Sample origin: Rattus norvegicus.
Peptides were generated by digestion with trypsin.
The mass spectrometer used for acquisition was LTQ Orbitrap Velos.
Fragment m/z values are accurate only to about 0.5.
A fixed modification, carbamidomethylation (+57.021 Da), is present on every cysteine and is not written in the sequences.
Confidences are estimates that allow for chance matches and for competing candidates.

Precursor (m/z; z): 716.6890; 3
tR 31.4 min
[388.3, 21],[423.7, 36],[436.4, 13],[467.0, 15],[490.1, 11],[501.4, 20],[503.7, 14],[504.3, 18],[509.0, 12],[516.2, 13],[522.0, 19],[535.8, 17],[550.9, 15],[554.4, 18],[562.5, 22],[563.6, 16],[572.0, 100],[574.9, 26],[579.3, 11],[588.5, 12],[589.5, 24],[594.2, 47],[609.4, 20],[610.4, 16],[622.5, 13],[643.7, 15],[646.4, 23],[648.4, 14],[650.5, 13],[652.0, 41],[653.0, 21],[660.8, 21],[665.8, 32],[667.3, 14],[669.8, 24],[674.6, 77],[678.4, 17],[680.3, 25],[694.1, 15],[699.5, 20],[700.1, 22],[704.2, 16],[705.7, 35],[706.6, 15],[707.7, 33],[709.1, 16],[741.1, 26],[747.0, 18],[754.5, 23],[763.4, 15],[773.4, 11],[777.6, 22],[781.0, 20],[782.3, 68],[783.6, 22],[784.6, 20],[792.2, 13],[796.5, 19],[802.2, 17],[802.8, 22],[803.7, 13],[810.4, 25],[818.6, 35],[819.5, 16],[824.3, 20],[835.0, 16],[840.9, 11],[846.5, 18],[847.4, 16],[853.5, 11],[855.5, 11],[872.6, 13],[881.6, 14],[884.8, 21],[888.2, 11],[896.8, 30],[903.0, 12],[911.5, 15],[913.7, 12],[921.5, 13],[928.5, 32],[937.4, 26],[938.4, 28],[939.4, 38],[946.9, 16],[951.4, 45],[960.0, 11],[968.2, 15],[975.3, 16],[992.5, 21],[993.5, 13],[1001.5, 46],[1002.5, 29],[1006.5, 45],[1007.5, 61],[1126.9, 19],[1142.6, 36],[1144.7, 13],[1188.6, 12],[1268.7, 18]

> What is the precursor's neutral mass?
M = (m/z − 1.00728) × 3 = 2147.045 Da.

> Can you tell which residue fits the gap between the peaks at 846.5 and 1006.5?
The observed gap, 160.0, agrees with the residue mass of cysteine (C) with carbamidomethylation, 160.0.

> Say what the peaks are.
ion	m/z
y3	388.3
y4	501.4
y5	588.5
y7	818.6
y10	1142.6
y10++	572.0
y11++	652.0
b5	646.4
b7	846.5
b7++	423.7
b8	1006.5
b10++	609.4
b11++	665.8
b13++	781.0
b14++	824.3
b16++	937.4
b17++	1001.5
y6-H2O or b6-H2O	699.5
y7 iso1	819.5

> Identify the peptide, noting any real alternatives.
RCELSAECPNLTESLLQK - very high, 99%

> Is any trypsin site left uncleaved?
The number of missed sites is 1: after R1.

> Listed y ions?
y3, y4, y5, y7, y10 and y11.

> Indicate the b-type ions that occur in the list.
b5, b7, b8, b10, b11, b13, b14, b16 and b17.